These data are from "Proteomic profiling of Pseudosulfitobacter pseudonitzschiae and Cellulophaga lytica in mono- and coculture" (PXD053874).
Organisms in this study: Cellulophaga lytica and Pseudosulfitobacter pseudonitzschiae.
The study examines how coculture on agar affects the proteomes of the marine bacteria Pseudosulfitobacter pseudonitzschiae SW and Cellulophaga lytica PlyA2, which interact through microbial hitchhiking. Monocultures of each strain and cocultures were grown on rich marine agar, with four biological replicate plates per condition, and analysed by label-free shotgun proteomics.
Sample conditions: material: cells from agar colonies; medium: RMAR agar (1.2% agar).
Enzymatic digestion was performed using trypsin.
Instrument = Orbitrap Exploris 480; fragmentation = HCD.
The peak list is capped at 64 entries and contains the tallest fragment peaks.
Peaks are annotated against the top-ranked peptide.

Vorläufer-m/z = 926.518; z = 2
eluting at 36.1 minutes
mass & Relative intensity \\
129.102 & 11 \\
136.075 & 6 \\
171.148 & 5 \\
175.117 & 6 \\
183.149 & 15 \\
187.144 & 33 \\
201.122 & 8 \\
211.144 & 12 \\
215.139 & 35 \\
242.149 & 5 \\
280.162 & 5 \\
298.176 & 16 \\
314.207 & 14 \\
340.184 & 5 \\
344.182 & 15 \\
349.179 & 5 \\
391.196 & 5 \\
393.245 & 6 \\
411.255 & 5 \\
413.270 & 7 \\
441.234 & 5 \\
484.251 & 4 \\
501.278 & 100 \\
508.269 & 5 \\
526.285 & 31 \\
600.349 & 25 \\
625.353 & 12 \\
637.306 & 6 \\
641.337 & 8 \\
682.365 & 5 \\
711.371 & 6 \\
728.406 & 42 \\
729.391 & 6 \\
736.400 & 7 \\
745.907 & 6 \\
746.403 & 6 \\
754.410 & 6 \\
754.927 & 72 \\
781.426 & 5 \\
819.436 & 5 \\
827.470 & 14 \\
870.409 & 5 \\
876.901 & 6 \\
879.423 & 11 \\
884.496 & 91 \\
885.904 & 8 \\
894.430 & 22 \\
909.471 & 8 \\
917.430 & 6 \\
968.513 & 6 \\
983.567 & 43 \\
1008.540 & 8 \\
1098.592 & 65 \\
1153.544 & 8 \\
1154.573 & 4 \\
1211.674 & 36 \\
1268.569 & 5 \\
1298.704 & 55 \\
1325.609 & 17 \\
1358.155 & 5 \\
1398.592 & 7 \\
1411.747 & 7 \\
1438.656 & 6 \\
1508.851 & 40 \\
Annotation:
501.278: y4
884.496: y8
754.927: y14 2+
1098.592: y10
1298.704: y12
983.567: y9
728.406: y6
1508.851: y14
1211.674: y11
215.139: b2
187.144: a2
526.285: int(PLSLD)
600.349: y5
298.176: int(PLS)
344.182: b3
183.149: int(PL-CO)
314.207: int(LSL)
827.470: y7
211.144: int(PL)
625.353: int(PLSLDV)
201.122: int(LS)
641.337: y12-NH3 2+
746.403: y14-NH3 2+
175.117: y1
711.371: y6-NH3
819.436: y15 2+
441.234: b4
484.251: y4-NH3
Proposed peptide: TLEPLSLDVGVQVPTQR, probability 99%
Mods: none
Formula: C81H138N22O27
Theoretical neutral mass: 1851.0102 Da
Bond coverage: 13 of 16
Source protein: Aerotolerance-related exported protein (Celly_1145, F0RFM5)
Location: 231-247
Protein's organism: Cellulophaga lytica